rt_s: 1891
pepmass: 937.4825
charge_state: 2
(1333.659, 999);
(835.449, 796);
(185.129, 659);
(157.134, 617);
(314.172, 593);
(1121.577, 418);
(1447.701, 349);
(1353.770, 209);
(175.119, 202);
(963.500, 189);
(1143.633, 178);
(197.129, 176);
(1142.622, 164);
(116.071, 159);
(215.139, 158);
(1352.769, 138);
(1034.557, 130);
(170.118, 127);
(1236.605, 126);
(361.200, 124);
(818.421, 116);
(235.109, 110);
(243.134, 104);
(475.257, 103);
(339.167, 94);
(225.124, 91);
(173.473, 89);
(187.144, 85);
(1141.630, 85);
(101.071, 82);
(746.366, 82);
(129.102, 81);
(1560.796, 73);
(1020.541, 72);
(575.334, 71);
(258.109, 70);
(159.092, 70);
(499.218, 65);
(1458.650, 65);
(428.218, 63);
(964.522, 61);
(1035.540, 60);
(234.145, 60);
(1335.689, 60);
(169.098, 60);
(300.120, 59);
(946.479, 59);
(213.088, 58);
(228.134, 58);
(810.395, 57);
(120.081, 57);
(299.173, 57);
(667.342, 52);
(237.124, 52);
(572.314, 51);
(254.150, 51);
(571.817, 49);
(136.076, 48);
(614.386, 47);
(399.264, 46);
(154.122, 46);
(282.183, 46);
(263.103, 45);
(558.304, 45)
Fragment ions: y1 = 175.119, y2 = 361.200, y3 = 575.334, y5 = 835.449, y6 = 963.500, y8 = 1121.577, y9 = 1236.605, y10 = 1333.659, y11 = 1447.701, y12 = 1560.796, b2 = 185.129, b3 = 314.172, y3-NH3 = 558.304, y5-NH3 = 818.421, y6-NH3 = 946.479, a2 = 157.134, int. PD = 213.088, int. IE-CO = 215.139, int. IE-H2O = 225.124, int. IN = 228.134, int. IE = 243.134, int. PDS = 300.120, int. PYK[+86.0368] = 475.257, int. PDSAQ = 499.218, Imm-Q = 101.071, Imm-Y = 136.076, Imm-W = 159.092
Leading candidate: AIEINPDSAQPYK[+86.0368]WR
P(correct): 0.90
Alternatives: none
Modifications: hydroxyisobutyrylation on K13; Molecular formula: C85H128N22O26; Theoretical neutral mass: 1872.9370 Da; Matched intensity: 67%; Backbone bonds with an ion: 11 of 14; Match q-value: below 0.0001; Source protein: Hsc70-interacting protein (St13, Q99L47); Location: 173-187; Precursor neutral mass: 1872.950 Da

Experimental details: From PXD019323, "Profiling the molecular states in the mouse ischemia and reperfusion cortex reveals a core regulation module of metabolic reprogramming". The material is from Mus musculus. The digest was prepared with trypsin. These are HCD spectra acquired on Q Exactive Plus.